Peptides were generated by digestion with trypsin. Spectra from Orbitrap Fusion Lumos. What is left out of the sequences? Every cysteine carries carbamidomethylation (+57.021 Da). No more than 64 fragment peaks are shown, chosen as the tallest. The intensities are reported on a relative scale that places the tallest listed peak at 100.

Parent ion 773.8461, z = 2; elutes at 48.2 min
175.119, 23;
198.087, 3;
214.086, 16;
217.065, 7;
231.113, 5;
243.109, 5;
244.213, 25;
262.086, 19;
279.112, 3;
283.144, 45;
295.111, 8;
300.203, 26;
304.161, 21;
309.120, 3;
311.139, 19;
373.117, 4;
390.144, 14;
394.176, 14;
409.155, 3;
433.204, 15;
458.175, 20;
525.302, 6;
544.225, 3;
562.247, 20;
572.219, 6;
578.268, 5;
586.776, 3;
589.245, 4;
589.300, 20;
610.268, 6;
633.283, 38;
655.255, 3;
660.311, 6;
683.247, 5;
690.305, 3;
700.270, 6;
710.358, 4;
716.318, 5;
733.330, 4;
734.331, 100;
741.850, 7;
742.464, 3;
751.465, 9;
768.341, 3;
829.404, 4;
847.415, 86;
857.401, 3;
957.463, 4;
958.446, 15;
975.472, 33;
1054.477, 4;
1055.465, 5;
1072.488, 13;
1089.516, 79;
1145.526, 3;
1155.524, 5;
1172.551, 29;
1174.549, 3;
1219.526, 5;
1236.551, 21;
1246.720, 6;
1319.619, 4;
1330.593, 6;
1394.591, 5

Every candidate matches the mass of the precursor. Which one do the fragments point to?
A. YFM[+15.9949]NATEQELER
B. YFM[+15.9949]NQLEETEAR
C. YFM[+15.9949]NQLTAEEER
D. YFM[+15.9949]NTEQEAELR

C fits best. Matched b and y ions: 8 for A, 10 for B, 14 for C and 7 for D.

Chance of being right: 99%
What each peak is: y1 (175.119) | int(NQ) (243.109) | int(M[+15.9949]N) (262.086) | a2 (283.144) | int(FM[+15.9949]) (295.111) | y2 (304.161) | b2 (311.139) | int(M[+15.9949]NQ) (390.144) | b3-CH4SO (394.176) | int(FM[+15.9949]N) (409.155) | y3 (433.204) | b3 (458.175) | a4 (544.225) | y4 (562.247) | b4 (572.219) | y10-NH3^2 (610.268) | y5 (633.283) | b5-NH3 (683.247) | b5 (700.270) | y6-H2O (716.318) | y6 (734.331) | parent-CH4SO^2 (741.850) | y7-H2O (829.404) | y7 (847.415) | y8-H2O (957.463) | y8-NH3 (958.446) | y8 (975.472) | y9-NH3 (1072.488) | y9 (1089.516) | y10-CH4SO (1172.551) | y10-NH3 (1219.526) | y10 (1236.551) | y11-CH4SO (1319.619)